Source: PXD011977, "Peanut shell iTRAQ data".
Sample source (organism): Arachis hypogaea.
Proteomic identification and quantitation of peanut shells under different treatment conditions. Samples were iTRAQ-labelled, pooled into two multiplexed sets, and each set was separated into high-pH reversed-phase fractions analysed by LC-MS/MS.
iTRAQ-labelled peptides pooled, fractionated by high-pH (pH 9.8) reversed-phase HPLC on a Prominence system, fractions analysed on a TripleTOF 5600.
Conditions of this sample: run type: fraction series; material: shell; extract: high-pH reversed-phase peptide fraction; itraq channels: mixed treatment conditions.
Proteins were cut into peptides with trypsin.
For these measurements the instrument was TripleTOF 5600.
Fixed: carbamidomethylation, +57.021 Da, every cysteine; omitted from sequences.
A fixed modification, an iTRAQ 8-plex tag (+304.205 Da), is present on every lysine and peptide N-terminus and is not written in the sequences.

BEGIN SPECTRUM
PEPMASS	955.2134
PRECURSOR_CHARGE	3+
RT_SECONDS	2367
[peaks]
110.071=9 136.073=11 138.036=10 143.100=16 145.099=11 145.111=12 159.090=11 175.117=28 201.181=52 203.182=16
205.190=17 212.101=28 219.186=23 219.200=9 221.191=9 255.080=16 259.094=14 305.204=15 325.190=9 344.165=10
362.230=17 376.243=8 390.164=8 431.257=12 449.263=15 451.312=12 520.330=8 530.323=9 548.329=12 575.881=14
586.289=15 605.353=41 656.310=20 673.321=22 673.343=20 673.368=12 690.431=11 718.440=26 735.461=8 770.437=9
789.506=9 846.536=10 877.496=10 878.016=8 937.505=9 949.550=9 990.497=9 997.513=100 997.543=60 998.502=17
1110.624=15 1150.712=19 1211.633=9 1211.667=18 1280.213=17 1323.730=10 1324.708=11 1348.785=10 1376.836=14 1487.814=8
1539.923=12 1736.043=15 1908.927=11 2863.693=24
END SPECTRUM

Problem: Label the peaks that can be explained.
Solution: Y immonium (136.07), W immonium (159.09), y1 (175.12), internal-PN (212.10), internal-IPN (325.19), y2-NH3 (344.17), b1 (362.23), internal-PEY (390.16), b2-H2O (431.26), b2 (449.26), a3 (520.33), b3-H2O (530.32), b3 (548.33), b6^2+ (575.88), b4 (605.35), y5-NH3 (656.31), y5 (673.34), b5 (718.44), precursor-NH3^3+ (949.55), y8 (997.51), y9 (1110.62), y10 (1211.67), b8 (1376.84), y12 (1487.81), b9 (1539.92), b11-H2O (1736.04)

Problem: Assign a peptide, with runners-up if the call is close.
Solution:
#1 GSVGIKPEYLTIPNIPNTWR	0.99

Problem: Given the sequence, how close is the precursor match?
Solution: Theory gives m/z 955.2145; the error is then -1.2 ppm.

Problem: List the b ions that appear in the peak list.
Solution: b1, b2, b3, b4, b5, b6, b8 and b9.